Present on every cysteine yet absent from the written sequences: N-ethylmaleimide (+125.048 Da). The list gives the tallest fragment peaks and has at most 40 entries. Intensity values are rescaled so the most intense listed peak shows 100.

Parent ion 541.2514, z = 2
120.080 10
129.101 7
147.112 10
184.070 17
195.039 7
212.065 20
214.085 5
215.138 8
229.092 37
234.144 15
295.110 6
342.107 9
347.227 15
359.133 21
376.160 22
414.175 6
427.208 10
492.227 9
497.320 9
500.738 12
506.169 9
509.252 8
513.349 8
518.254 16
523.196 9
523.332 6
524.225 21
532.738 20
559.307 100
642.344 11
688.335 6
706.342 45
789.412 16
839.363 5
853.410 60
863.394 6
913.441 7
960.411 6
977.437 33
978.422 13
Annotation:
y1 +K	147.11
y2 +S	234.14
y3 +L	347.23
y5 +PD	559.31
y6 +M(ox)	706.34
y7 +F	853.41
y7++	427.21
b2 +NN	229.09
b3 +F	376.16
b4 +M(ox)	523.20
y1-H2O	129.10
y6-CH4SO	642.34
y6-H2O	688.34
y7-CH4SO	789.41
b2-NH3	212.07
b3-NH3	359.13
b4-NH3	506.17
precursor-CH4SO++	509.25
precursor-NH3++	532.74
internal FM(ox)	295.11
imm(F)	120.08
Best hit: NNFM(ox)PDLSK
How sure: 99%
Next best: nothing close
Modified residues: oxidation on M4 | Elemental formula: C46H72N12O16S | Error: -2.5 ppm | Explained intensity: 69% | Backbone bonds with an ion: 6 of 8 | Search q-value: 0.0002 | Measured neutral mass: 1080.488 Da

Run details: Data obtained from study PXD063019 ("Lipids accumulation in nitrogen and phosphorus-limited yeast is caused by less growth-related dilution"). The study's record names Yarrowia lipolytica and Rhodotorula toruloides. Sample conditions: strain: IFO0880; material: cells; method: label-free data-dependent acquisition, Orbitrap Fusion Lumos. Proteins were subjected to digestion with trypsin. The spectra were recorded with HCD fragmentation.